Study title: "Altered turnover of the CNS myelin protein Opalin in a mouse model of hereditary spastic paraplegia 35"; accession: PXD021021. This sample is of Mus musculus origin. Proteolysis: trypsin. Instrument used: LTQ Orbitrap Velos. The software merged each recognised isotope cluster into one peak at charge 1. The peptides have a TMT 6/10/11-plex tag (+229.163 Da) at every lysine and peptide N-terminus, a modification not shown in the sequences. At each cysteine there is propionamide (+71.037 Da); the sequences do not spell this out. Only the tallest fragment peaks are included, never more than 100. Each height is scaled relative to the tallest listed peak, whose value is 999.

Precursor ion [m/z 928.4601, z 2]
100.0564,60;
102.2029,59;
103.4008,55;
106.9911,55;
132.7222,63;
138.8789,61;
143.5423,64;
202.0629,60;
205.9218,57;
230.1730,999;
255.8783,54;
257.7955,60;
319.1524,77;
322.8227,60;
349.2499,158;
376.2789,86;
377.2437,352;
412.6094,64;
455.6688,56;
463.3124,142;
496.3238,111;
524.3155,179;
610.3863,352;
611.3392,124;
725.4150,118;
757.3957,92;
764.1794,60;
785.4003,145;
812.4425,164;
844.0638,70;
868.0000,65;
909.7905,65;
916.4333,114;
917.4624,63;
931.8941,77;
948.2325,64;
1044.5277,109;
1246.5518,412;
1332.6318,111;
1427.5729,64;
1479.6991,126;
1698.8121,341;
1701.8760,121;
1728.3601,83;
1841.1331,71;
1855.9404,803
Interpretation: FFSCMQSDFSK, 99%
Modified residues: only the fixed ones
Precursor error: +0.3 ppm
Matched intensity: 68%
Bonds covered: 10 of 10
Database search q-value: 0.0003
Species: Mus musculus
Precursor neutral mass: 1854.906 Da
Order not fixed by the main ion series: none
Ion assignments: 230.1730 tag ion; 1855.9404 parent; 1246.5518 b8; 377.2437 b1; 610.3863 y3; 524.3155 b2; 812.4425 y5; 349.2499 a1; 785.4003 b4; 463.3124 y2; 1479.6991 y10; 611.3392 b3; 725.4150 y4; 916.4333 b5; 1332.6318 y9; 496.3238 a2; 757.3957 a4; 376.2789 y1